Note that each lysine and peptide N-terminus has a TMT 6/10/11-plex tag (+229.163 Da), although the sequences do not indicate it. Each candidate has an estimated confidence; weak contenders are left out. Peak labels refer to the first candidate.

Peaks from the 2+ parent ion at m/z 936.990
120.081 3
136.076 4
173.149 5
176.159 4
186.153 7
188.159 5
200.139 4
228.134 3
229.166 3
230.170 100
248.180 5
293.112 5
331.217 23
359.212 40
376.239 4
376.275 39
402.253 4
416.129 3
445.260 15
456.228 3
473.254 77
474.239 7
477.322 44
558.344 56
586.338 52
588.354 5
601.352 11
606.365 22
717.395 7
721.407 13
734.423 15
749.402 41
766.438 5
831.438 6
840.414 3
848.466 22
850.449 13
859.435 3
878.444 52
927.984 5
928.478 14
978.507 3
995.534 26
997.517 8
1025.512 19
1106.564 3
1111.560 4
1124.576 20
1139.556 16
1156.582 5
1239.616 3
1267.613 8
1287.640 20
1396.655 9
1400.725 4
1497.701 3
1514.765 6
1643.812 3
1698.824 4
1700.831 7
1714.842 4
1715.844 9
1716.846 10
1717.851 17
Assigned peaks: 120.081 = F immonium | 136.076 = Y immonium | 200.139 = NI-CO internal | 228.134 = NI internal | 230.170 = cleaved tag | 293.112 = YE internal | 331.217 = a1 | 359.212 = b1 | 376.275 = y1 | 445.260 = a2 | 456.228 = b2-NH3 | 473.254 = b2 | 477.322 = y2 | 558.344 = a3 | 586.338 = b3 | 588.354 = y3-H2O | 606.365 = y3 | 717.395 = y4-NH3 | 721.407 = a4 | 734.423 = y4 | 749.402 = b4 | 831.438 = y5-NH3 | 848.466 = y5 | 850.449 = a5 | 878.444 = b5 | 927.984 = precursor-H2O^2 | 928.478 = precursor-NH3^2 | 978.507 = y6-NH3 | 995.534 = y6 | 997.517 = a6 | 1025.512 = b6 | 1106.564 = y7-H2O | 1111.560 = a7 | 1124.576 = y7 | 1139.556 = b7 | 1239.616 = a8 | 1267.613 = b8 | 1287.640 = y8 | 1396.655 = b9 | 1400.725 = y9 | 1497.701 = b10 | 1514.765 = y10
Proposed sequence: ENIYEFNQETK
Confidence: 0.99
Runners-up: none
Modified residues: only the fixed ones; Molecular formula: C78[13C]8H131N17[15N]2O27; Share of listed intensity explained: 87%; Bond coverage: 10 of 10; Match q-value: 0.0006; Protein: Larval serum protein 1 beta chain (Lsp1beta, P11996); Species: Drosophila melanogaster

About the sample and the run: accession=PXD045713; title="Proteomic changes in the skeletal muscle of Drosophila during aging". organism=Drosophila melanogaster. Thoraces (50 per sample) homogenised in 8 M urea, LysC/trypsin digestion, TMT 10-plex labelling, pooled, basic pH reverse-phase fractionation, acidic pH C18 nanoLC-MS/MS on Orbitrap Fusion, data-dependent HCD. Conditions of this sample: run type: fraction series; strain: w1118; material: thorax (skeletal muscle), male; mixed conditions: age 1 week and 8 weeks; fraction: 7. Enzyme: trypsin. Data were collected with HCD fragmentation on Orbitrap Fusion.